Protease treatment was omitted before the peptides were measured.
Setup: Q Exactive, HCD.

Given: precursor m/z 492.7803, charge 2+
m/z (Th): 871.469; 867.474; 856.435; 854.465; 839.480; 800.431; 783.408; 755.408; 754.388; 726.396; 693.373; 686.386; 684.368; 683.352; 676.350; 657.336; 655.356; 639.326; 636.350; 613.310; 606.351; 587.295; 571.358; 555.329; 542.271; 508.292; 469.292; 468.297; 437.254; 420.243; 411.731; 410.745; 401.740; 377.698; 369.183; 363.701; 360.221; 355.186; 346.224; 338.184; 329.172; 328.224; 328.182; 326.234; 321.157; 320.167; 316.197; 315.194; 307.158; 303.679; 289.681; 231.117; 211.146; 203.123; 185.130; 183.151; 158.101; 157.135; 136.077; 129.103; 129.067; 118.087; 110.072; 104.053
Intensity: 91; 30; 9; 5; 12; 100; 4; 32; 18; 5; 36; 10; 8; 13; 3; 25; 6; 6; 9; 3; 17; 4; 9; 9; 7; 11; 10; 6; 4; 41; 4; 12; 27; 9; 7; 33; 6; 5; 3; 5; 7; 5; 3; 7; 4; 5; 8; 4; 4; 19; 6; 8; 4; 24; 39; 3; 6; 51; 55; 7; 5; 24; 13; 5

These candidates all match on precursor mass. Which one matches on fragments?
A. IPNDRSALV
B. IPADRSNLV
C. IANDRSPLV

IANDRSPLV, choice C. Matches (b and y ions) = 7 for A, 6 for B and 12 for C.

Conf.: almost certain
Identified fragments: 118.09 y(1)+; 328.22 y(3)+; 571.36 y(5)+; 686.39 y(6)+; 800.43 y(7)+; 871.47 y(8)+; 185.13 b(2)+; 657.34 b(6)+; 329.17 b(6)++; 754.39 b(7)+; 377.70 b(7)++; 867.47 b(8)+; 783.41 y(7)-NH3+; 639.33 b(6)-H2O+; 320.17 b(6)-H2O++; 369.18 b(7)-NH3++; 157.14 a(2)+; 726.40 a(7)+; 839.48 a(8)+; 183.15 internal PL-CO; 211.15 internal PL